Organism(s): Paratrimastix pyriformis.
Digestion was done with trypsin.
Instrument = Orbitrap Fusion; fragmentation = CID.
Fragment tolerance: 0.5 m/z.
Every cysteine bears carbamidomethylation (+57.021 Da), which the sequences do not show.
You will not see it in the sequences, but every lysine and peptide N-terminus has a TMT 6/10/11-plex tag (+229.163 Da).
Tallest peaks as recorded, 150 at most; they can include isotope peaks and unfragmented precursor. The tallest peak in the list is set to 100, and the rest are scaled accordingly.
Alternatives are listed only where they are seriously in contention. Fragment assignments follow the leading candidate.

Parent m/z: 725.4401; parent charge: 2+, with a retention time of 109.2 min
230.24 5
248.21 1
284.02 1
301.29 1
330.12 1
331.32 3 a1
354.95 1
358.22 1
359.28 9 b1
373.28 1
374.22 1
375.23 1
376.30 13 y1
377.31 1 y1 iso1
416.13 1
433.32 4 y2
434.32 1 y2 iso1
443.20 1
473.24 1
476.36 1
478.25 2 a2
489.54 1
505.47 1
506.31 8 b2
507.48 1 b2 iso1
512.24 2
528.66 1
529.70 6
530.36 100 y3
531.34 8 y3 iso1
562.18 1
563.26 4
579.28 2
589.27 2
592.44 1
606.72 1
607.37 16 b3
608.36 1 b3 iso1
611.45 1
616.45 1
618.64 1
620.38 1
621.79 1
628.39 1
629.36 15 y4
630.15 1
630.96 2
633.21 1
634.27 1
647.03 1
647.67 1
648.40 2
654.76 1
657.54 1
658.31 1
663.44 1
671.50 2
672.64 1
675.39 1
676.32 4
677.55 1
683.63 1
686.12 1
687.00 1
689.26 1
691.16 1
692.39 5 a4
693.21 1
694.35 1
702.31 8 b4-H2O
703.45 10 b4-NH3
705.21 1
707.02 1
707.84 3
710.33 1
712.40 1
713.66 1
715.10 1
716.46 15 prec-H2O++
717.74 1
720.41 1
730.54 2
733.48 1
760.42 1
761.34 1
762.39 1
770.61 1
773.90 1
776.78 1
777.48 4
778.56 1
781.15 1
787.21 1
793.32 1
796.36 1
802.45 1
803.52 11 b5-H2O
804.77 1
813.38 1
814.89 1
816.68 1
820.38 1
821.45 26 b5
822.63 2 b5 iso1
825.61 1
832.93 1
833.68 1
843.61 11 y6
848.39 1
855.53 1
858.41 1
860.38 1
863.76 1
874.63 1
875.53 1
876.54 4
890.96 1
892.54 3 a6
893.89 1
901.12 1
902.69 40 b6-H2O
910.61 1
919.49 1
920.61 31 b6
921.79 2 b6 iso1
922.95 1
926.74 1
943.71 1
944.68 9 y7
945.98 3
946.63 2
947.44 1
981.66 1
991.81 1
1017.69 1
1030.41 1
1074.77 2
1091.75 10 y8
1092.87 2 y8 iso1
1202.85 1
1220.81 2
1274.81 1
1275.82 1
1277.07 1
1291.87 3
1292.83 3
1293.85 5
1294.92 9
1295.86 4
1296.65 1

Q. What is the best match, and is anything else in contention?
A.
- EFTLTVPGK [99%]